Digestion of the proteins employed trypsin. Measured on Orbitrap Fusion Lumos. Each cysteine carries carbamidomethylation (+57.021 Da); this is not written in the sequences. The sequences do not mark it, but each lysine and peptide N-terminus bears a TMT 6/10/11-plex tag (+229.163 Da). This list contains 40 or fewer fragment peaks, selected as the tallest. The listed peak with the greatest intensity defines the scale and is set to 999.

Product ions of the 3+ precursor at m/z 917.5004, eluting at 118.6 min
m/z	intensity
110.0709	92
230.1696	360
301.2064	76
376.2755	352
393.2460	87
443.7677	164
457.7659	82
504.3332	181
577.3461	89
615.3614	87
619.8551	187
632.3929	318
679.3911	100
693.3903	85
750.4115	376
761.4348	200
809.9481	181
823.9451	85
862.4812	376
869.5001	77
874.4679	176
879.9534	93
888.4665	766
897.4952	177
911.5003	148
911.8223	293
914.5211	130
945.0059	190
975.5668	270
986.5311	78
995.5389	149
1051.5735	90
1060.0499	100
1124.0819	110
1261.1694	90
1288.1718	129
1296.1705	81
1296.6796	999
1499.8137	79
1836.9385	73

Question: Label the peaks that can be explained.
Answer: 376.2755 [y1], 504.3332 [y2], 632.3929 [y3], 761.4348 [y4], 862.4812 [y5], 975.5668 [y6], 301.2064 [b1], 393.2460 [b5 2+], 914.5211 [b6], 457.7659 [b6 2+], 619.8551 [b10 2+], 693.3903 [b11 2+], 1499.8137 [b12], 750.4115 [b12 2+], 823.9451 [b13 2+], 888.4665 [b14 2+], 945.0059 [b15 2+], 995.5389 [b16 2+], 1060.0499 [b17 2+], 1124.0819 [b18 2+], 615.3614 [y3-NH3], 897.4952 [b6-NH3], 1051.5735 [b8-NH3], 879.9534 [b14-NH3 2+], 986.5311 [b16-H2O 2+], 911.5003 [prec-H2O 3+], 911.8223 [prec-NH3 3+], 230.1696 [cleaved tag]

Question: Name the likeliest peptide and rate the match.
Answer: ASLQREPGLGFNFELTEQQK - 99%

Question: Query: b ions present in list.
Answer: b1, b5, b6, b10, b11, b12, b13, b14, b15, b16, b17 and b18.

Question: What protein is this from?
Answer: Medium-chain specific acyl-CoA dehydrogenase, mitochondrial (ALDH1A3, A0ABI7Y1A1), residues 87 to 106.

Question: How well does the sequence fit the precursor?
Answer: The calculated m/z comes out at 917.5008, for an error of -0.4 ppm.